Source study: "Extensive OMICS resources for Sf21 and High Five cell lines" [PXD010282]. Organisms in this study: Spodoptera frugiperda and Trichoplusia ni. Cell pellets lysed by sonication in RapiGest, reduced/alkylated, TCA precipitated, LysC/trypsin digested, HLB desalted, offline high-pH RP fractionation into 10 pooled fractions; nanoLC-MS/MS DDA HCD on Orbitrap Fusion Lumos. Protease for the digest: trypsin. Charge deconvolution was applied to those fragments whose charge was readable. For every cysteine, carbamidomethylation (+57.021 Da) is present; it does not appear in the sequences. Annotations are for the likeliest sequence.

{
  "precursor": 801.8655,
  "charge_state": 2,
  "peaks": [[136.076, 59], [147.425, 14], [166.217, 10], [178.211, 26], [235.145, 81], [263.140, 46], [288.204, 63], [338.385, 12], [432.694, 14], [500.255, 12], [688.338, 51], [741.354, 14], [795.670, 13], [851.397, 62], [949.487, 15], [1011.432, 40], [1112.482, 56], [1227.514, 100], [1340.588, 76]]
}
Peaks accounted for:
mz,ion
136.076,immonium Y
235.145,a2
263.140,b2
288.204,y2
500.255,y4-NH3
688.338,y6
851.397,y7
1011.432,y8
1112.482,y9
1227.514,y10
1340.588,y11
Ranked matches:
- VYLDTCYGNNDIR (0.99)
Mods: only the fixed ones | Theoretical neutral mass: 1601.7144 Da | Mass error: +1.3 ppm | Explained intensity: 85% | Backbone bonds with an ion: 7 of 12 | Protein match: Alpha-mannosidase (LOC113499077, A0A7E5W3N8) | Observed mass: 1601.716 Da | Order not fixed by the main ion series: V1-Y2, G8-D11, I12-R13